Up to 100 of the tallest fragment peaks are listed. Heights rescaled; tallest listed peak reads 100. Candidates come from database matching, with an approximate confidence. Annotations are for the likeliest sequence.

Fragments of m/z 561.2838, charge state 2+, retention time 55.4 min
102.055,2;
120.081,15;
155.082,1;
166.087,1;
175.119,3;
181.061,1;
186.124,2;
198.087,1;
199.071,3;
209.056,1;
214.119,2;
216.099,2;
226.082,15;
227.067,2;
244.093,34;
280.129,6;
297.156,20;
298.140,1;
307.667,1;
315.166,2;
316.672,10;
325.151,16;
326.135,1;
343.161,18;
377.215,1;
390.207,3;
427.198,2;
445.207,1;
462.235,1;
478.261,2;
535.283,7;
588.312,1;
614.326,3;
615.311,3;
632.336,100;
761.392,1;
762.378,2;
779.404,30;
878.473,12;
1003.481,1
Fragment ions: 632.336: y6, 244.093: b2, 779.404: y7, 343.161: b3, 325.151: b3-H2O, 120.081: Imm-F, 226.082: b2-H2O, 878.473: y8, 316.672: y6++, 535.283: y5, 175.119: y1, 390.207: y7++, 615.311: y6-NH3, 614.326: y6-H2O, 216.099: a2, 102.055: a1, 227.067: b2-NH3, 315.166: a3, 478.261: y4, 186.124: int(NV-CO), 762.378: y7-NH3, 214.119: int(NV), 307.667: y6-H2O++, 326.135: b3-NH3, 761.392: y7-H2O, 377.215: y3, 155.082: int(PG)
Candidates:
1. ENVFPGTTTR, 0.99
Formula: C48H76N14O17; Calculated mass: 1120.5513 Da; Precursor error: +1.6 ppm; Matched intensity: 88%; Cleavages seen: 7 of 9; Order taken from the database: E1-N2

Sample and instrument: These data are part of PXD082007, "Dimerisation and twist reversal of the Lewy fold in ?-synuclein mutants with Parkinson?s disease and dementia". Sample source (organism): Homo sapiens. Sample conditions: material: brain; extract: sarkosyl-insoluble fraction; clinical group: Parkinson's disease; method: label-free LC-MS/MS, Q Exactive Plus. Digest: trypsin. Note that fragmentation was by HCD.